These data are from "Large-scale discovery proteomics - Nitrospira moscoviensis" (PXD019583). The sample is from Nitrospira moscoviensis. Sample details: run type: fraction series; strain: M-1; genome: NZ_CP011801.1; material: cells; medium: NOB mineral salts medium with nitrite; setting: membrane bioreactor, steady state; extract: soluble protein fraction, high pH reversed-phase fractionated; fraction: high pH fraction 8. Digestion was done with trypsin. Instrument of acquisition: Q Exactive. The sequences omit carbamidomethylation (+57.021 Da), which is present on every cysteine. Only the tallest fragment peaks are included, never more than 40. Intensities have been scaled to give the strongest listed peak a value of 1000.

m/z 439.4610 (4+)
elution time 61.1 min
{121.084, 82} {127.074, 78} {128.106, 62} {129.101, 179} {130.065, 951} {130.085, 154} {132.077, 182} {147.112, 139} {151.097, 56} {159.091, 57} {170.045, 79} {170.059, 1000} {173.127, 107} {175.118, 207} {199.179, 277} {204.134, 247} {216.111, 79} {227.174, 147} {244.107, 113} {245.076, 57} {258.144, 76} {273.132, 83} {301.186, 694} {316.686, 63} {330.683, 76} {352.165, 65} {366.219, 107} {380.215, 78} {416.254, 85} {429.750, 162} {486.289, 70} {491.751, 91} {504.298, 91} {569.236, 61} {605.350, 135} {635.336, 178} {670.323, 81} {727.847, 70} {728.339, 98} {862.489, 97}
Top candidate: NWLMPMHQTDSLPGK
Certainty: 90%
Modified residues: none | Formula: C77H119N21O22S2 | Calculated mass: 1753.8280 Da | Mass error: -7.5 ppm | Share of listed intensity explained: 25% | Bonds covered: 4 of 14 | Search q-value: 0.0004 | Observed mass: 1753.815 Da
Ion assignments: 147.112 y1, 204.134 y2, 301.186 y3, 151.097 y3^2+, 491.751 y9^2+, 129.101 y1-18, 130.085 y1-17, 273.132 a2, 159.091 imm(W)